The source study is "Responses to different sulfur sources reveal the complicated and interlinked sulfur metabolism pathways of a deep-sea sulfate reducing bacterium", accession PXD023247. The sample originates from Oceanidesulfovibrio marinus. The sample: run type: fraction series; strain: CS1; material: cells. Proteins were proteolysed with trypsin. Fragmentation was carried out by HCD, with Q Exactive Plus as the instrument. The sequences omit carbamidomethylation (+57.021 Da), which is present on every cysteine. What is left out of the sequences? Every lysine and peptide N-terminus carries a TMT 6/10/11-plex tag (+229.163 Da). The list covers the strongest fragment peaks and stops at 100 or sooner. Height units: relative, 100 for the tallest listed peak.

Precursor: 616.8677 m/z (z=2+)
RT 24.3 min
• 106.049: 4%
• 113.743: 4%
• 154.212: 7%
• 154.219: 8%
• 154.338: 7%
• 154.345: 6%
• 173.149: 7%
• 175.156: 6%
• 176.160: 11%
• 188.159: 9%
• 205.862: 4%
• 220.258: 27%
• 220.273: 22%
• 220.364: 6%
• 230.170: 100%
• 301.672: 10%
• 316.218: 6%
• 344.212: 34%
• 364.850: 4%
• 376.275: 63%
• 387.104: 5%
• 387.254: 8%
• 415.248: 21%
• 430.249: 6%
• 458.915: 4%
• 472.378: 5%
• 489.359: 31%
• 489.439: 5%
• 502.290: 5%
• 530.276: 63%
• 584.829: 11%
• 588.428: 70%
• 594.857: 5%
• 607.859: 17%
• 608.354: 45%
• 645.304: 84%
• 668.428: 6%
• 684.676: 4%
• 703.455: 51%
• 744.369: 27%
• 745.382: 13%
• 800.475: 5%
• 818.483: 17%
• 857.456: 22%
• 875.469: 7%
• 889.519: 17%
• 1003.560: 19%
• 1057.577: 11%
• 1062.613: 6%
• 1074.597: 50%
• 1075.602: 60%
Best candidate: NADDVLK
Reliability: very strong
Alternative assignments: n/a
Elemental formula: C48[13C]8H95N11[15N]2O17
Backbone bonds with an ion: 6 of 6
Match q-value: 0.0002
Protein: Glutamine synthetase (DQK91_03950, A0A6P1ZJN8)
Position in protein: 11-17
Taxon: Oceanidesulfovibrio marinus
Peak assignments:
376.28	y(1)
489.36	y(2)
588.43	y(3)
703.46	y(4)
818.48	y(5)
889.52	y(6)
344.21	b(1)
415.25	b(2)
530.28	b(3)
645.30	b(4)
744.37	b(5)
857.46	b(6)
800.48	y(5)-H2O
316.22	a(1)
387.25	a(2)
607.86	precursor-H2O++
608.35	precursor-NH3++
230.17	intact tag